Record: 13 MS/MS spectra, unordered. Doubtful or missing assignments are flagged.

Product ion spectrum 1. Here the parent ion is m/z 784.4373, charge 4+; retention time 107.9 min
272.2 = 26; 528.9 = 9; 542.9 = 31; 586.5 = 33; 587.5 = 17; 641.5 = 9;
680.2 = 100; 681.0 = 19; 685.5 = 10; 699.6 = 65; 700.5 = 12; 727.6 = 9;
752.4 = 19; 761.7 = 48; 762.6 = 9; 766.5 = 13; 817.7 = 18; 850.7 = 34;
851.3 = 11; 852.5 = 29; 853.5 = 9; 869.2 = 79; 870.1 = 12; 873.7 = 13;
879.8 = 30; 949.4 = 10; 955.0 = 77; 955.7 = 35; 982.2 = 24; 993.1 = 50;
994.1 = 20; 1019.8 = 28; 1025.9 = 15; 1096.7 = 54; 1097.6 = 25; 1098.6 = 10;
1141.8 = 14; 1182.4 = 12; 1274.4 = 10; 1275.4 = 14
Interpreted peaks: 272.2 y(2) +PR, 852.5 y(8), 1096.7 y(10) +PF, 727.6 y(11)^2 +K(tmt), 869.2 y(13)^2 +PW, 982.2 y(15)^2 +PE, 1025.9 y(16)^2 +S, 1182.4 y(19)^2 +PSE, 1274.4 y(21)^2 +PS, 955.7 b(5), 542.9 b(6)^2 +E, 586.5 b(7)^2 +S, 699.6 b(9)^2 +PE, 1019.8 b(12)^2 +PWK(tmt), 680.2 b(12)^3, 1141.8 b(14)^2 +PF, 761.7 b(14)^3, 1275.4 b(17)^2 +PAV, 879.8 b(18)^3 +S, 955.0 b(20)^3 +PE, 817.7 y(20)^3 or b(16)^3, 850.7 b(4)-H2O or b(17)^3, 853.5 y(8) isotope, 1097.6 y(10) isotope
Ranking:
- (tmt)-K(tmt)PSPSESPEPWK(tmt)PFPAVSPEPR via the M+1 peak: high, 99%

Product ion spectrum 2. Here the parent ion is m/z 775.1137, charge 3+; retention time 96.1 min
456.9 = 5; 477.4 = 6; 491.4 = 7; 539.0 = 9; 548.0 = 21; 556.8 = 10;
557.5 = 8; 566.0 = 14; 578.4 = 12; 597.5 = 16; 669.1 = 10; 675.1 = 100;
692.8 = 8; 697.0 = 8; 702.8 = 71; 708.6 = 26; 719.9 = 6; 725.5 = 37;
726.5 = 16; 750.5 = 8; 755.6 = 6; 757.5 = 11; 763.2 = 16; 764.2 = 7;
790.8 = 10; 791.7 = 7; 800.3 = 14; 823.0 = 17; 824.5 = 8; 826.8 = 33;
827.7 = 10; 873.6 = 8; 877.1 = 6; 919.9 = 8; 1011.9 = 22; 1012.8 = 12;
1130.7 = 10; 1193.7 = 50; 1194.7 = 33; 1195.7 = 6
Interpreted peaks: 477.4 y(2) +TK(tmt), 578.4 y(3) +T, 725.5 y(4) +F, 824.5 y(5) +V, 1193.7 y(9), 597.5 y(9)^2, 826.8 y(11)^2 +TK(tmt), 919.9 y(13)^2 +SV, 1011.9 y(15)^2 +PS, 675.1 y(15)^3, 1130.7 b(9), 566.0 b(9)^2, 750.5 b(13)^2, 800.3 b(14)^2 +V, 873.6 b(15)^2 +F, 556.8 b(9)-H2O^2, 708.6 y(16)^3 or y(4)-NH3, 726.5 y(4) isotope, 1194.7 y(9) isotope
Ranking:
- LSTPSSVTK(tmt)PANSVFTTK(tmt): fairly high, 90%

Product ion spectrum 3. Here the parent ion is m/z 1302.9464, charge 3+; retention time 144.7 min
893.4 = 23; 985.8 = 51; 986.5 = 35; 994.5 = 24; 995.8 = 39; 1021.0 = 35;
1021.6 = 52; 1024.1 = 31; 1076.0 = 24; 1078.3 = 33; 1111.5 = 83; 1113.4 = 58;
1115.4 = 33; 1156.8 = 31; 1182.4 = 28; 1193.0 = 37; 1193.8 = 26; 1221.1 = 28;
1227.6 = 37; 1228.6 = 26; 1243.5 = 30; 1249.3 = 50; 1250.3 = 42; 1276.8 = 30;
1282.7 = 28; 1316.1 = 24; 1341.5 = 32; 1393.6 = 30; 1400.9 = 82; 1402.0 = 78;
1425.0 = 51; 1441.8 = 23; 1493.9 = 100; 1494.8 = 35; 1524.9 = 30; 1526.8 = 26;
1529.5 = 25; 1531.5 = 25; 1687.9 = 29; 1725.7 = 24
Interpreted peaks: 994.5 y(6), 1282.7 y(8) +C(cam)Q, 1227.6 b(8), 1076.0 b(17)^2, 1111.5 b(18)^2 +A, 1193.0 b(19)^2 +Y, 1249.3 b(20)^2 +I, 1228.6 b(8) isotope
Ranking:
- (tmt)-TIC(cam)YPEYAGSNTYEEAAAYIQC(cam)QFEDLNK(tmt): low, 60%

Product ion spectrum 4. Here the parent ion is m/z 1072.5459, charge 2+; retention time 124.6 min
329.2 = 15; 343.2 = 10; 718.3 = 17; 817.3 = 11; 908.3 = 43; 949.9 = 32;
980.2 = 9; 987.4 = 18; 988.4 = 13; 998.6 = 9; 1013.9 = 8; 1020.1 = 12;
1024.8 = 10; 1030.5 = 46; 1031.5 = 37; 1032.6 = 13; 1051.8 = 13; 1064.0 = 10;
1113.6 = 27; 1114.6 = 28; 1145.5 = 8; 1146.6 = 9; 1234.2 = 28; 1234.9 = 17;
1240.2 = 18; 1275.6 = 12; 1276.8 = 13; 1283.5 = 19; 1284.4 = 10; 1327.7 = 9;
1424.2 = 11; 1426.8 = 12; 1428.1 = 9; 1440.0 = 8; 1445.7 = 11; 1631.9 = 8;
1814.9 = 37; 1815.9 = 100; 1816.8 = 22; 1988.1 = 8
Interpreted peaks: 343.2 y(3) +PAR, 718.3 y(6) +C(cam)SQ, 817.3 y(7) +V, 1031.5 y(9) +N(deam)V, 1146.6 y(10) +D, 1275.6 y(11) +E, 1445.7 y(13) +GL, 1631.9 y(14) +W, 1815.9 y(16) +PS, 908.3 y(16)^2, 329.2 b(1) +(tmt)-V, 998.6 b(7), 1113.6 b(8) +D, 1327.7 b(10) +N(deam)V, 1426.8 b(11) +V, 1032.6 y(9) isotope, 1816.8 y(16) isotope
Ranking:
- (tmt)-VPSWGLEDN(deam)VVC(cam)SQPAR: fairly high, 90%

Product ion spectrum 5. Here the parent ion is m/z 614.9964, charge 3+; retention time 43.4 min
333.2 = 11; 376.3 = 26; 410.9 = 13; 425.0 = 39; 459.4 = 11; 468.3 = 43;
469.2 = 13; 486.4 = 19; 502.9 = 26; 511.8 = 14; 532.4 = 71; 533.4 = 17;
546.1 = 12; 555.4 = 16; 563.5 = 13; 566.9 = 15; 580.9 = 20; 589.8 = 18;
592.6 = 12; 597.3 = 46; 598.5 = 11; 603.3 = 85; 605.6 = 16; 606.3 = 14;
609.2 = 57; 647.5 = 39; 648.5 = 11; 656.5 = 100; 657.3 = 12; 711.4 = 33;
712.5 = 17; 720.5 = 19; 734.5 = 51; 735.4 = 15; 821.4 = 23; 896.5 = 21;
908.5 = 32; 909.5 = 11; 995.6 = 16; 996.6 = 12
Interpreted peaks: 376.3 y(1) +K(tmt), 532.4 y(3) +GV, 647.5 y(4) +N(deam), 734.5 y(5) +S, 821.4 y(6) +S, 908.5 y(7) +S, 995.6 y(8) +S, 566.9 y(9)^2 +H, 486.4 b(2) +(tmt)-QQ, 711.4 b(4) +PQ, 425.0 b(5)^2 +H, 511.8 b(7)^2 +SS, 656.5 b(10)^2 +SSN(deam), 459.4 b(6)-H2O^2, 502.9 b(7)-H2O^2, 468.3 b(6)^2 or b(2)-H2O, 555.4 a(3) or b(8)^2, 609.2 prec-H2O^3, 533.4 y(3) isotope, 648.5 y(4) isotope, 712.5 b(4) isotope, 735.4 y(5) isotope, 909.5 y(7) isotope, 996.6 y(8) isotope
Ranking:
- (tmt)-QQPQHSSSSN(deam)GVK(tmt): high, 99%

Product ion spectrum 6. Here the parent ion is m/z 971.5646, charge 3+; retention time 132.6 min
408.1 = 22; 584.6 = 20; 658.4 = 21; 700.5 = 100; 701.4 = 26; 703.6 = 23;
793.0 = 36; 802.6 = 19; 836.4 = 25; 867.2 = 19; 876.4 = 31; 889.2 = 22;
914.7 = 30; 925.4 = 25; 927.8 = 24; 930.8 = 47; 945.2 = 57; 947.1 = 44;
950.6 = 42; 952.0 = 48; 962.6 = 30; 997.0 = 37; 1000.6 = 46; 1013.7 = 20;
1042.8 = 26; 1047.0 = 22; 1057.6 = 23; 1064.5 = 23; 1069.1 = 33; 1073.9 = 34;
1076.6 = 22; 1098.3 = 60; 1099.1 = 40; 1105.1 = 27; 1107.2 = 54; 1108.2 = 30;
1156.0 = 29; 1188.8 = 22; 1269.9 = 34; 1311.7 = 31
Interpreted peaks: 962.6 b(13)^2, 914.7 y(4)-H2O, 925.4 b(12)-H2O^2 or b(12)-NH3^2
Ranking:
- (tmt)-FFSEQQQSK(tmt)QIGGGK(tmt)AQK(tmt): very low, 25%
- (tmt)-IK(tmt)DN(deam)GDLVLSSPSNVTLPQVK(tmt): very low, 20%
The evidence is split between these peptides.

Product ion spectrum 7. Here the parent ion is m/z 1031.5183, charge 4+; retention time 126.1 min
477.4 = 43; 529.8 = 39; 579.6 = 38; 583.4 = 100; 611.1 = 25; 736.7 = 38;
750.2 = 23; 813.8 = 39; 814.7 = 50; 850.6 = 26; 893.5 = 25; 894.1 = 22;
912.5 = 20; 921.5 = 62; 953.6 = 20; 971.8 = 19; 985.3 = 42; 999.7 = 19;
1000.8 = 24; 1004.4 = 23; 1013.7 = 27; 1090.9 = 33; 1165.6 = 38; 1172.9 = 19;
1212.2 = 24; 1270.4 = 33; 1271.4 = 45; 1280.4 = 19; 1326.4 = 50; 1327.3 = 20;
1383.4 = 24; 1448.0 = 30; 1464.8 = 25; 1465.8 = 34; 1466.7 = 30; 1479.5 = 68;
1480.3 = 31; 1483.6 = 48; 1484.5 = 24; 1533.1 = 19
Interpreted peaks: 953.6 y(9), 477.4 y(9)^2, 1165.6 y(11) +PD, 583.4 y(11)^2, 850.6 y(17)^2, 1000.8 y(20)^2 +EGN, 1326.4 y(26)^2, 1383.4 y(27)^2 +N, 1448.0 y(28)^2 +E, 1483.6 y(29)^2 +A, 1533.1 y(30)^2 +V, 921.5 b(7), 529.8 b(8)^2 +H, 579.6 b(9)^2 +V, 736.7 b(12)^2 +AEN, 1479.5 b(27)^2, 893.5 a(7), 1212.2 b(21)^2 or b(34)^3, 1280.4 y(12) or b(23)-H2O^2
Ranking:
- (tmt)-SEGTFGIHVAENPSIQLLEGNPGPPADPDGGPRPQADR via the M+1 peak: fairly high, 85%

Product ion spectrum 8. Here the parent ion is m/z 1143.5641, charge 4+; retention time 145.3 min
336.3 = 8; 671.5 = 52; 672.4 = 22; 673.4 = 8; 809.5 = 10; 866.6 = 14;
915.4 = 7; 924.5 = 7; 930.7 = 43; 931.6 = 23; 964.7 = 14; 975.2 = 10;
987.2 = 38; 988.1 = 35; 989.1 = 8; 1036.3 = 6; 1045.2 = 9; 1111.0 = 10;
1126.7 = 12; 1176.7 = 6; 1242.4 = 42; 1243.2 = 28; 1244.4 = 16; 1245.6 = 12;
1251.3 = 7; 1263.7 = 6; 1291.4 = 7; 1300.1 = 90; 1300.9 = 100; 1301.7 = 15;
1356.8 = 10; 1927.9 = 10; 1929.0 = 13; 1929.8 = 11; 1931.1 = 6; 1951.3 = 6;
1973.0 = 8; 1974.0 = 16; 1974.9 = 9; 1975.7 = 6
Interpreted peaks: 671.5 y(4), 336.3 y(4)^2, 1251.3 y(23)^2, 1300.1 y(24)^2 +P, 809.5 b(13)^2, 930.7 b(15)^2 +LE, 1973.0 b(16) +L, 987.2 b(16)^2, 1242.4 y(23)-H2O^2, 672.4 y(4) isotope
Ranking:
- (tmt)-GQEEGGGWDVEEDLELPPELDISPGAAGGAEDGFFVPPTK(tmt) via the M+1 peak: low, 60%

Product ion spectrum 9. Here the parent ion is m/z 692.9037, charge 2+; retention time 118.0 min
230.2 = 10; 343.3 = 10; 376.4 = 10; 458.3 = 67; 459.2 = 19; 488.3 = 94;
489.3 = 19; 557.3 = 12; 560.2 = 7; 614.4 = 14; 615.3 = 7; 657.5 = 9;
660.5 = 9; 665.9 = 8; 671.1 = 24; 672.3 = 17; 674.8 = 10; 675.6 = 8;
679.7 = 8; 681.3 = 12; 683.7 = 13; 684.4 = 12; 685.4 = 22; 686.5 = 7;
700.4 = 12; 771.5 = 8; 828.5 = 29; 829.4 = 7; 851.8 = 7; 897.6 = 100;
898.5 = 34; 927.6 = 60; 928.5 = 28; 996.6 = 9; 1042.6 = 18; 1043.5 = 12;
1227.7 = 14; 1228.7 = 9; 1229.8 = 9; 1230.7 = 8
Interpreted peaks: 488.3 y(4), 700.4 y(6) +PD, 771.5 y(7) +A, 828.5 y(8) +G, 927.6 y(9) +V, 1042.6 y(10) +N(deam), 343.3 b(1) +(tmt)-L, 458.3 b(2) +N(deam), 557.3 b(3) +V, 614.4 b(4) +G, 685.4 b(5) +A, 897.6 b(7) +PD, 996.6 b(8) +V, 683.7 prec-H2O^2, 459.2 b(2) isotope, 489.3 y(4) isotope, 615.3 b(4) isotope, 686.5 b(5) isotope, 829.4 y(8) isotope, 898.5 b(7) isotope, 928.5 y(9) isotope, 1043.5 y(10) isotope
Ranking:
- (tmt)-LN(deam)VGAPDVTLR: high, 99%

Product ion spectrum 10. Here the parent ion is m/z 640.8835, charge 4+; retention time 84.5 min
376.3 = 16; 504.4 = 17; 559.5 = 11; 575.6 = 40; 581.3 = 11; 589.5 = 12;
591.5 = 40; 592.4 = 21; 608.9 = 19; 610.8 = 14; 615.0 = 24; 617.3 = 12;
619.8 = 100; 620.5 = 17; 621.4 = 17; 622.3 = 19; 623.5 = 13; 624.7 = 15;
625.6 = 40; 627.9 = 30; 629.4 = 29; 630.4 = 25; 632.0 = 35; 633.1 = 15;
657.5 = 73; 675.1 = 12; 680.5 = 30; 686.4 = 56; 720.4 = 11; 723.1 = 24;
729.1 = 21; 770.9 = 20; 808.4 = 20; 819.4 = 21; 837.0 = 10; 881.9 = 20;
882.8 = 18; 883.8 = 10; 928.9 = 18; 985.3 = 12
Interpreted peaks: 376.3 y(1) +K(tmt), 504.4 y(2) +Q, 591.5 y(3) +S, 819.4 y(5) +DL, 617.3 y(9)^2, 808.4 y(13)^2, 770.9 b(8)^2, 928.9 b(11)^2 +SND, 619.8 b(11)^3, 985.3 b(12)^2 +L, 657.5 b(12)^3, 686.4 b(13)^3 +S, 559.5 a(1)
Ranking:
- (tmt)-K(tmt)K(tmt)PGMPNVSNDLSQK(tmt) via the M+1 peak: high, 98%

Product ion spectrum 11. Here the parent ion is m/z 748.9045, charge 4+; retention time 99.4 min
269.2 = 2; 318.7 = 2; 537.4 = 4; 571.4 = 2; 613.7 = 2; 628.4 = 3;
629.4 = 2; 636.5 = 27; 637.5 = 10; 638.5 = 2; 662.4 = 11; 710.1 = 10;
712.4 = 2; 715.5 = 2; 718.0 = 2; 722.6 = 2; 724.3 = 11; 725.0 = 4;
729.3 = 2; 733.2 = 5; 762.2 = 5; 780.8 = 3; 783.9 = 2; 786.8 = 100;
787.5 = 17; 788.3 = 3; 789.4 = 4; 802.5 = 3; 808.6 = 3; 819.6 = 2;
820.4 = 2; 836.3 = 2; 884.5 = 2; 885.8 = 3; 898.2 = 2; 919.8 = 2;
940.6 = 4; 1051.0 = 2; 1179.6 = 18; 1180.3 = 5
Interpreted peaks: 571.4 y(5), 628.4 y(6) +G, 1179.6 y(17)^2, 786.8 y(17)^3, 819.6 y(18)^3 +V, 537.4 b(3) +(tmt)-AHV, 636.5 b(4) +V, 318.7 b(4)^2, 885.8 b(12)^2, 710.1 b(13)^3 +K(tmt), 637.5 b(4) isotope
Ranking:
- (tmt)-AHVVPC(cam)FDASK(tmt)VK(tmt)C(triox)SGPGLER: fairly high, 85%

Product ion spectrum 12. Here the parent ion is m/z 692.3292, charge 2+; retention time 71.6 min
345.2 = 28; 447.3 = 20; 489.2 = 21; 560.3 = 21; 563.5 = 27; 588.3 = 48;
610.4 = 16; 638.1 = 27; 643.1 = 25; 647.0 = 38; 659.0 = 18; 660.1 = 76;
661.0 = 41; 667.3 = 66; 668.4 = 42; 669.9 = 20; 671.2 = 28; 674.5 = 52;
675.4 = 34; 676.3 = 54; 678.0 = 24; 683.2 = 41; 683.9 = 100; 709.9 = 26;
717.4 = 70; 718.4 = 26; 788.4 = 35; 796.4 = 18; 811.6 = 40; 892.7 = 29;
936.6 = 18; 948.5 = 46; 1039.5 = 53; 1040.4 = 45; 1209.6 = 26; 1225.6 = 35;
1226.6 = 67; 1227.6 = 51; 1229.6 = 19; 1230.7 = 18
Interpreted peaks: 667.3 y(5), 796.4 y(6) +Q(deam), 1039.5 y(9) +SGV, 345.2 b(1) +(tmt)-D, 489.2 b(3) +SG, 588.3 b(4) +V, 717.4 b(5) +Q(deam), 788.4 b(6) +A, 948.5 b(7) +C(cam), 1209.6 b(9) +FN, 560.3 a(4), 683.2 prec-H2O^2, 718.4 b(5) isotope
Ranking:
- (tmt)-DSGVQ(deam)AC(cam)FNR: high, 99%

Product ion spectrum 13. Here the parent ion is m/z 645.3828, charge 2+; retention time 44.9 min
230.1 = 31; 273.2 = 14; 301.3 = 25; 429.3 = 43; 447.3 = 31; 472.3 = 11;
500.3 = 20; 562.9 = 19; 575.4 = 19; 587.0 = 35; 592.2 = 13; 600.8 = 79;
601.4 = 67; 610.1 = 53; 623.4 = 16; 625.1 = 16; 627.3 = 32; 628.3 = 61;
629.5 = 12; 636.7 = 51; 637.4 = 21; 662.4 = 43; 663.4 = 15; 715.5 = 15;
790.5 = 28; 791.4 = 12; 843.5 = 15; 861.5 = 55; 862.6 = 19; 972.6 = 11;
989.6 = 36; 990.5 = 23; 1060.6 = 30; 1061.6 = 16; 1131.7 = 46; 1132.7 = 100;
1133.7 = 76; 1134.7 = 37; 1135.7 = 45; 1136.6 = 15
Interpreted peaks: 447.3 y(2) +K(tmt)A, 575.4 y(3) +Q, 662.4 y(4) +S, 790.5 y(5) +Q, 861.5 y(6) +A, 989.6 y(7) +Q, 301.3 b(1) +(tmt)-A, 429.3 b(2) +Q, 500.3 b(3) +A, 628.3 b(4) +Q, 715.5 b(5) +S, 972.6 y(7)-NH3, 273.2 a(1), 472.3 a(3), 843.5 b(6) or y(6)-H2O, 636.7 prec-H2O^2, 629.5 b(4) isotope, 663.4 y(4) isotope, 791.4 y(5) isotope, 862.6 y(6) isotope, 990.5 y(7) isotope
Ranking:
- (tmt)-AQAQSQK(tmt)A: high, 99%

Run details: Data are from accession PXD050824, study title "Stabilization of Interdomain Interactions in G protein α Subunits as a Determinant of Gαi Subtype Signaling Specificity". Sample origin: Homo sapiens. The protease here was trypsin. Tandem mass spectra were obtained on Orbitrap Fusion by means of CID fragmentation. The fragment scans are low resolution (about ±0.5 m/z).